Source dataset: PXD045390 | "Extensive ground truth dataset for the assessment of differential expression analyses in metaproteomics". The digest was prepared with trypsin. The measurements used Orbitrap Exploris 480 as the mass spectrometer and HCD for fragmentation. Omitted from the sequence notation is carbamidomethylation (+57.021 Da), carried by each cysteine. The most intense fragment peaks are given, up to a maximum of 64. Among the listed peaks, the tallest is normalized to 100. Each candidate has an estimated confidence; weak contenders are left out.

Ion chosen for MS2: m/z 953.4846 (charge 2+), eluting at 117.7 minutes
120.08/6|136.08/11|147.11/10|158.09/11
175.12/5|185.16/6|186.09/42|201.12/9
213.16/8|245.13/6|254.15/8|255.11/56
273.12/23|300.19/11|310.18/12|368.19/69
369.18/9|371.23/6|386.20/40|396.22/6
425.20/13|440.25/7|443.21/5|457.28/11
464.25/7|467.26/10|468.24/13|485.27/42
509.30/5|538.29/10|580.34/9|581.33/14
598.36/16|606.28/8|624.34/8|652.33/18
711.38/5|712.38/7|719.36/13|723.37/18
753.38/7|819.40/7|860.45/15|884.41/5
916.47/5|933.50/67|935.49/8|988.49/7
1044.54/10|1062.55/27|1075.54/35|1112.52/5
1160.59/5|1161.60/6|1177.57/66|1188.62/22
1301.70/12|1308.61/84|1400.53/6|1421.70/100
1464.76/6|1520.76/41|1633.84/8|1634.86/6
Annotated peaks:
| m/z | ion |
|---|---|
| 147.11 | y1+ +K |
| 310.18 | y2+ +Y |
| 425.20 | y3+ +D |
| 538.29 | y4+ +L |
| 652.33 | y5+ +N |
| 723.37 | y6+ +A |
| 933.50 | y8+ +PL |
| 467.26 | y8++ |
| 1062.55 | y9+ +E |
| 1177.57 | y10+ +D |
| 1308.61 | y11+ +M |
| 1421.70 | y12+ +L |
| 1520.76 | y13+ +V |
| 1633.84 | y14+ +L |
| 186.09 | b2+ +NA |
| 273.12 | b3+ +S |
| 386.20 | b4+ +L |
| 485.27 | b5+ +V |
| 598.36 | b6+ +L |
| 916.47 | y8-NH3+ |
| 1044.54 | y9-H2O+ |
| 255.11 | b3-H2O+ |
| 368.19 | b4-H2O+ |
| 468.24 | b5-NH3+ |
| 580.34 | b6-H2O+ |
| 581.33 | b6-NH3+ |
| 712.38 | b7-NH3+ |
| 158.09 | a2+ |
| 245.13 | a3+ |
| 457.28 | a5+ |
| 185.16 | int(LV-CO) |
| 201.12 | int(SL) |
| 213.16 | int(LV) |
| 300.19 | int(SLV) |
| 396.22 | int(PLAN) |
| 509.30 | int(PLANL) |
| 624.34 | int(PLANLD) |
| 136.08 | immonium Y |
Potential peptides:
1. NASLVLMDEPLANLDYK, high, 99%
Modifications: none
Chemical formula: C84H136N20O28S
Monoisotopic mass: 1904.9554 Da
Intensity explained: 80%
Cleavages seen: 14 of 16
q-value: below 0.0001
Neutral mass: 1904.955 Da
Order not shown by the fragments: N1-A2, P10-L11